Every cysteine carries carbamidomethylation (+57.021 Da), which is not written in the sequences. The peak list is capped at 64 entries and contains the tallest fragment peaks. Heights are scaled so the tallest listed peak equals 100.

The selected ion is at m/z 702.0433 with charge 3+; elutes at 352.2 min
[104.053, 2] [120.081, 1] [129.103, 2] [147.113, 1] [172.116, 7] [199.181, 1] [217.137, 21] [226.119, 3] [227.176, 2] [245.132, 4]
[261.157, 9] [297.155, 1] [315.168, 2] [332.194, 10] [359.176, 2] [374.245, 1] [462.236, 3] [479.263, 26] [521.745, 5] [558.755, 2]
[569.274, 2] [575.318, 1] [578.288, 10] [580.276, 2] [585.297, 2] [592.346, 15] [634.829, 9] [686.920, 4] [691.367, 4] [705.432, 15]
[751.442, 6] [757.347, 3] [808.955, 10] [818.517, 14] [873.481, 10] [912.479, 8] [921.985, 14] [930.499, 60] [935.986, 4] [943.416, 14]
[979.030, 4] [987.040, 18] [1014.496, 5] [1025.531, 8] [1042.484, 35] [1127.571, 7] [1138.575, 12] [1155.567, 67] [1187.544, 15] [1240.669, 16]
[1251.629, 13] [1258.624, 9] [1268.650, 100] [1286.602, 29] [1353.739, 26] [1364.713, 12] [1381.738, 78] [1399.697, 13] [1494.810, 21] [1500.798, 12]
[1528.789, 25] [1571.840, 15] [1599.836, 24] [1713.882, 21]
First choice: MLNEDELRDAVLLIFANK
Posterior probability: 99%
Monoisotopic mass: 2103.1034 Da; Explained intensity: 35%; Organism: Toxoplasma gondii; Measured neutral mass: 2103.108 Da; Stretches of unproven order: L7-D9
Peak labels:
[104.053, 2] [imm(M)] [120.081, 1] [imm(F)] [129.103, 2] [y1-H2O] [147.113, 1] [y1] [172.116, 7] [n/a] [199.181, 1] [n/a] [217.137, 21] [a2] [226.119, 3] [n/a] [227.176, 2] [n/a] [245.132, 4] [b2]
[261.157, 9] [y2] [297.155, 1] [n/a] [315.168, 2] [y3-NH3] [332.194, 10] [y3] [359.176, 2] [b3] [374.245, 1] [internal-LIF] [462.236, 3] [y4-NH3] [479.263, 26] [y4] [521.745, 5] [n/a] [558.755, 2] [b9++]
[569.274, 2] [n/a] [575.318, 1] [y5-NH3] [578.288, 10] [n/a] [580.276, 2] [n/a] [585.297, 2] [n/a] [592.346, 15] [y5] [634.829, 9] [n/a] [686.920, 4] [y12++] [691.367, 4] [n/a] [705.432, 15] [y6]
[751.442, 6] [y13++] [757.347, 3] [n/a] [808.955, 10] [y14++] [818.517, 14] [y7] [873.481, 10] [y15++] [912.479, 8] [n/a] [921.985, 14] [y16-NH3++] [930.499, 60] [y16++] [935.986, 4] [n/a] [943.416, 14] [n/a]
[979.030, 4] [n/a] [987.040, 18] [y17++] [1014.496, 5] [n/a] [1025.531, 8] [n/a] [1042.484, 35] [n/a] [1127.571, 7] [n/a] [1138.575, 12] [n/a] [1155.567, 67] [n/a] [1187.544, 15] [b10] [1240.669, 16] [n/a]
[1251.629, 13] [n/a] [1258.624, 9] [n/a] [1268.650, 100] [n/a] [1286.602, 29] [b11] [1353.739, 26] [n/a] [1364.713, 12] [n/a] [1381.738, 78] [n/a] [1399.697, 13] [b12] [1494.810, 21] [n/a] [1500.798, 12] [n/a]
[1528.789, 25] [n/a] [1571.840, 15] [n/a] [1599.836, 24] [n/a] [1713.882, 21] [n/a]

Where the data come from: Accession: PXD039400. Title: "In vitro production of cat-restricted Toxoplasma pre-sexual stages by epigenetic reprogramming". The study covers Homo sapiens and Toxoplasma gondii RH. Experimental condition: strain: RH AP2XII-1 mAID / AP2XI-2 mAID; material: infected human foreskin fibroblast cells; genotype: AP2XII-1 and AP2XI-2 conditional double knockdown (auxin-inducible degron); treatment: indole-3-acetic acid (AP2 depletion); time: 48 h; medium: DMEM with 10% fetal bovine serum. Digestion was done with trypsin. Run on Q Exactive HF.